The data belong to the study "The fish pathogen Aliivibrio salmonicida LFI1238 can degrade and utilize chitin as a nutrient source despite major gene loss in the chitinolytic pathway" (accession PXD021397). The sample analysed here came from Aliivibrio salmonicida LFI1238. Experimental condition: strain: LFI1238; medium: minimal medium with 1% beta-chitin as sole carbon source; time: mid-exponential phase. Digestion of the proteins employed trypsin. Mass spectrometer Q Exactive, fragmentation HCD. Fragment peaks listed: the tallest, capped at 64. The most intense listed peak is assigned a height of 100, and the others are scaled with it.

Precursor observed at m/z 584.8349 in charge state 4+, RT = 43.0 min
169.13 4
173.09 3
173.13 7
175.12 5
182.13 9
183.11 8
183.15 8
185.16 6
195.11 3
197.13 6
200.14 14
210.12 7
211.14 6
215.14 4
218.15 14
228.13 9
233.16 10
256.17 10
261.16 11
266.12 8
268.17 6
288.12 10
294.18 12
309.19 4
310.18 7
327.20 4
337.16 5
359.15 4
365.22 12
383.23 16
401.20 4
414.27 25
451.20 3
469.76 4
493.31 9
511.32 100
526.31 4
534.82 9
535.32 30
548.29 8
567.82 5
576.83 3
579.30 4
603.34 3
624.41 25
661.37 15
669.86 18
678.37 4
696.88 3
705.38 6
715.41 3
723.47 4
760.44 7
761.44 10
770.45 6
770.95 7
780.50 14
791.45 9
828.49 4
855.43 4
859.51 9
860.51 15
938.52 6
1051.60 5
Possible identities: {"AGHANKVIFLTADAFGVLPPVAK": "99%"}
Modifications: none; Elemental formula: C110H174N28O28; Mass error: +2.2 ppm; Intensity explained: 64%; Organism: Aliivibrio salmonicida; Precursor neutral mass: 2335.310 Da; Residues the ladder does not order: A1-H3, A12-D13, P20-V21, A22-K23
Peaks accounted for:
- int PV-CO, 169.13
- int TA, 173.09
- int LP-CO, 183.15
- int PP, 195.11
- int PV, 197.13
- y2-H2O, 200.14
- int LP, 211.14
- int LT, 215.14
- y2, 218.15
- int IF-CO, 233.16
- y5^2, 256.17
- int IF, 261.16
- b3, 266.12
- int PVA, 268.17
- int TAD, 288.12
- int PPV, 294.18
- b4, 337.16
- int TADA, 359.15
- int PPVA, 365.22
- int LTAD, 401.20
- y4, 414.27
- b5, 451.20
- b9^2, 469.76
- y5, 511.32
- b10^2, 526.31
- b11-H2O^2, 567.82
- b11^2, 576.83
- b6, 579.30
- b12-H2O^2, 603.34
- y6, 624.41
- b13^2, 669.86
- b7, 678.37
- b14^2, 705.38
- y7, 723.47
- y8, 780.50
- b8, 791.45
- b9, 938.52
- b10, 1051.60